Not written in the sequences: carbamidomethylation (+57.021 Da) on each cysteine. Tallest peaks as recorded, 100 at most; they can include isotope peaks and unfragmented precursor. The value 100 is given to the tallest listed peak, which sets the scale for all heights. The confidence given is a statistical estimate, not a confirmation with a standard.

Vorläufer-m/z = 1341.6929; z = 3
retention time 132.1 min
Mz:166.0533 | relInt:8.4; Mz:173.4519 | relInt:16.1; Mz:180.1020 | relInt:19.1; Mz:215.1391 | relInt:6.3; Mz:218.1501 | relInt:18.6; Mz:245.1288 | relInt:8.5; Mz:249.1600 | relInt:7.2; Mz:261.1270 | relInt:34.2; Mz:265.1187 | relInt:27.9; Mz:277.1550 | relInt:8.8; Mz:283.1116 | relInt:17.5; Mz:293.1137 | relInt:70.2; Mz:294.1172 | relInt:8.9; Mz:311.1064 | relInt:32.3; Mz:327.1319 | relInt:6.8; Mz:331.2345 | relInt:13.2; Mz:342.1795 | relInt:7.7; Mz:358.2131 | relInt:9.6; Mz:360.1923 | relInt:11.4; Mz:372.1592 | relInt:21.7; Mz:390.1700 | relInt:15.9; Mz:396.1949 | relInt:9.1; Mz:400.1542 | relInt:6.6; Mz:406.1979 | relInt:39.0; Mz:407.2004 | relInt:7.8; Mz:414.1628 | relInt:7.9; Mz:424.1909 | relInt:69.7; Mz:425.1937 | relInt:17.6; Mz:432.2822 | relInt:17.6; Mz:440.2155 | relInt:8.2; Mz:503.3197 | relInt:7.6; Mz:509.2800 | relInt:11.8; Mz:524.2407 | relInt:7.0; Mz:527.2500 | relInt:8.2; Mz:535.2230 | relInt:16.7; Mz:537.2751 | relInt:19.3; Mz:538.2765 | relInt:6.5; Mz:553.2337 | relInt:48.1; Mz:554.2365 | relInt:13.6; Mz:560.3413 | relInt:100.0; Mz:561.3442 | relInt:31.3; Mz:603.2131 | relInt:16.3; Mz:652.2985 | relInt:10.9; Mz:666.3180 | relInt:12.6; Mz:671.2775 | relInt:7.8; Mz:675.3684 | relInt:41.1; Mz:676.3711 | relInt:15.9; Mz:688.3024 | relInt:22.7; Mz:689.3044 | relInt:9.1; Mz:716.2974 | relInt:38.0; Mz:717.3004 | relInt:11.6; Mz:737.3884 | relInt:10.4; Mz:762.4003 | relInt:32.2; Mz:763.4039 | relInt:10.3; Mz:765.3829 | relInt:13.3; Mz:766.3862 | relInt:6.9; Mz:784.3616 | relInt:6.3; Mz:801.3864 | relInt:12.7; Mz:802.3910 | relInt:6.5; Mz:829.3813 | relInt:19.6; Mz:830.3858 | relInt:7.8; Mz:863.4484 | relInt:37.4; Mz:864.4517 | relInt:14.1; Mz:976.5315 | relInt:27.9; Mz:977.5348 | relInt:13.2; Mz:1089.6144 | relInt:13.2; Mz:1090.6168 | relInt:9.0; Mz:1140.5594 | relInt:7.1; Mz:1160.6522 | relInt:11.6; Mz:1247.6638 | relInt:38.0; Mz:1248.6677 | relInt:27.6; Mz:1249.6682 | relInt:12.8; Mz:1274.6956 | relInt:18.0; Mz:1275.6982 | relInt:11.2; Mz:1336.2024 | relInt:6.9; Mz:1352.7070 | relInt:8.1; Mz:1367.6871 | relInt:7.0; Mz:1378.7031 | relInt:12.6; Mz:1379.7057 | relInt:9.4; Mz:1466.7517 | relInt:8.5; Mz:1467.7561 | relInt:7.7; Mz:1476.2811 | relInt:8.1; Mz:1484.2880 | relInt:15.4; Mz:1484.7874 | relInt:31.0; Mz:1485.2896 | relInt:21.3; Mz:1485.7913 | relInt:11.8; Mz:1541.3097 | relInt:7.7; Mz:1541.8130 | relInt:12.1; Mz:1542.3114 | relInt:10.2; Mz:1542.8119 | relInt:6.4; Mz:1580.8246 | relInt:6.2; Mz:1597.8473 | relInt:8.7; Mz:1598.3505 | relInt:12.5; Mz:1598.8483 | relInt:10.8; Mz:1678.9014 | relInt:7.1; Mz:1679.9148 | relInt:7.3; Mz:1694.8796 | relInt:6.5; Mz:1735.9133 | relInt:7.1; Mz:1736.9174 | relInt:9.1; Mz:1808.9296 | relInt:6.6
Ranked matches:
- YEIM(ox)YIINPTVLEEGREELVNQVNALLTSN(deam)GATIAK, very high, 99%
Monoisotopic mass: 4022.0558 Da | Error: +0.3 ppm | Intensity explained: 76% | Bonds covered: 20 of 35 | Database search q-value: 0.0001 | Source protein: Small ribosomal subunit protein bS6 (rpsF, Q8RIE3) | Protein's organism: Fusobacterium nucleatum | Precursor neutral mass: 4022.057 Da | Residues the ladder does not order: Y1-E2, P9-L12, E13-V23, A35-K36
Peak identities:
y6: 560.3413
b2: 293.1137
int(IM(ox)Y): 424.1909
b4: 553.2337
y7: 675.3684
b3: 406.1979
b5: 716.2974
y9: 863.4484
int(IM(ox)): 261.1270
int(M(ox)Y): 311.1064
y8: 762.4003
y6 M+1: 561.3442
y15-NH3: 1484.7874
a2: 265.1187
y10: 976.5315
a5: 688.3024
int(EIM(ox)-H2O): 372.1592
b6: 829.3813
int(IM(ox)YI): 537.2751
y2: 218.1501
y13: 1274.6956
int(IM(ox)Y) M+1: 425.1937
y4: 432.2822
int(M(ox)Y-CO): 283.1116
b4-H2O: 535.2230
int(EIM(ox)): 390.1700
y7 M+1: 676.3711
y28^2: 1484.2880
y9 M+1: 864.4517
b4 M+1: 554.2365
b6-CH4SO: 765.3829
y3: 331.2345
y10 M+1: 977.5348
y11: 1089.6144
a6: 801.3864
y30^2 M+1: 1598.3505
y29^2 M+1: 1541.8130
y15-NH3 M+1: 1485.7913
y12: 1160.6522
b5 M+1: 717.3004
y13 M+1: 1275.6982
b5-CH4SO: 652.2985
y30^2 M+2: 1598.8483
y8 M+1: 763.4039
y29^2 M+2: 1542.3114
a5 M+1: 689.3044
y11 M+1: 1090.6168
b2 M+1: 294.1172
int(YI): 277.1550
y30^2: 1597.8473
b12: 1466.7517
b3 M+1: 407.2004
b6 M+1: 830.3858
b12 M+1: 1467.7561
y29^2: 1541.3097
int(VNQ): 342.1795
y5: 503.3197
int(YI-CO): 249.1600
y32^2: 1735.9133
b6-CH4SO M+1: 766.3862
int(IM(ox)YI) M+1: 538.2765
a6 M+1: 802.3910
y29^2 M+3: 1542.8119
int(LT): 215.1391
b27^2: 1580.8246

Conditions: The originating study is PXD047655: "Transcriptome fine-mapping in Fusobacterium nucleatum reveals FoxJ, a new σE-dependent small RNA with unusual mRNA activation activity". Origin (species): Fusobacterium nucleatum subsp. nucleatum ATCC 23726. Recorded for this sample: strain: ATCC 23726; material: cells; genome: NZ_CP028109.1. The digestion used trypsin. Instrument and fragmentation method: Orbitrap Fusion, HCD.